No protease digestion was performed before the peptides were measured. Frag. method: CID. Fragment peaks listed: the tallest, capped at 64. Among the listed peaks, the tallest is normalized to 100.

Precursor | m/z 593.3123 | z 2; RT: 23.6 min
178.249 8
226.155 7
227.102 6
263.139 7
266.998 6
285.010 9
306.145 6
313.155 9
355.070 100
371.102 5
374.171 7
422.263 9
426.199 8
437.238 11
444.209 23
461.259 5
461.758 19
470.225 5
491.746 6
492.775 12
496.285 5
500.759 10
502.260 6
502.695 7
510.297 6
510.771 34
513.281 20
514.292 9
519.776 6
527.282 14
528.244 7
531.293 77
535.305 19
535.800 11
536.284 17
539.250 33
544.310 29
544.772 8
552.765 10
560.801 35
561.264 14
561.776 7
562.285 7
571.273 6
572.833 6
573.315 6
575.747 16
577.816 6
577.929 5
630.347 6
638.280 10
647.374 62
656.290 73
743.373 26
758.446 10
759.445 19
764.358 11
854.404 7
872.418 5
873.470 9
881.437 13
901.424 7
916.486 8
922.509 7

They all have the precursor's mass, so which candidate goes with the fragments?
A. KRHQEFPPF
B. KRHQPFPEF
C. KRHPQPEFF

The answer is KRHPQPEFF, option C. Matched b and y ion counts: 5 for A, 6 for B and 9 for C.

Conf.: 0.99
Peak labels:
y2: 313.155
y4: 539.250
y6: 764.358
y7: 901.424
b3: 422.263
b5: 647.374
b7: 873.470
b7++: 437.238
b8++: 510.771
b5-NH3: 630.347
b8-NH3++: 502.260
int(PEF): 374.171